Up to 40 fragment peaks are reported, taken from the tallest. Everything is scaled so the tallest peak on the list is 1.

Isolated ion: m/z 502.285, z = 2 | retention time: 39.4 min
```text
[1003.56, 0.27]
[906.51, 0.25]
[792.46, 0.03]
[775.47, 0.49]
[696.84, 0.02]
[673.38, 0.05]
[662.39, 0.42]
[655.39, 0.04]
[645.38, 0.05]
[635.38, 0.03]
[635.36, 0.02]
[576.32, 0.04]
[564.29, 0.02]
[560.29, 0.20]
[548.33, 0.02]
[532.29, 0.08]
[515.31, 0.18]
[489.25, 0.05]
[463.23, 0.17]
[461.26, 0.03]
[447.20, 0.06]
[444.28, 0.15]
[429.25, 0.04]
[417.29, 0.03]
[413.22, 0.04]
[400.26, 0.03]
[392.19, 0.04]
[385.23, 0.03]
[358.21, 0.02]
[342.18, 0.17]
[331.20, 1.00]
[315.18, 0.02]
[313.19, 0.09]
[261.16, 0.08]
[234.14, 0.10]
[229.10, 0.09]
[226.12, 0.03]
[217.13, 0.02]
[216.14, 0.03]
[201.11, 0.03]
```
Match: PMIFAIPSK
Match probability: 99%
Not ruled out: -
Modifications: none
Chemical formula: C48H78N10O11S
Calculated monoisotopic mass: 1002.5572 Da
Matched intensity: 87%
Bonds covered: 7 of 8
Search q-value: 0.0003
Taxon: Caulobacter vibrioides
Neutral mass: 1002.555 Da
Specificity: one end was not made by the enzyme
Ion assignments: y3 331.20, y7 775.47, y6 662.39, precursor 1003.56, y8 906.51, b5 560.29, y5 515.31, b3 342.18, internal-MIFA 463.23, y4 444.28, y2 234.14, y3-H2O 313.19, b2 229.10, a5 532.29, internal-IF 261.16, b6 673.38, a6 645.38, b4 489.25, internal-FAIP 429.25, a4 461.26, a2 201.11

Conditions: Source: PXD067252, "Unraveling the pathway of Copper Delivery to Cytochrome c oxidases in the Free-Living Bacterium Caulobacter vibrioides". The sample derives from Caulobacter vibrioides NA1000. The sample: strain: NA1000; material: whole cells. The digesting enzyme was trypsin. Acquisition instrument: timsTOF Pro.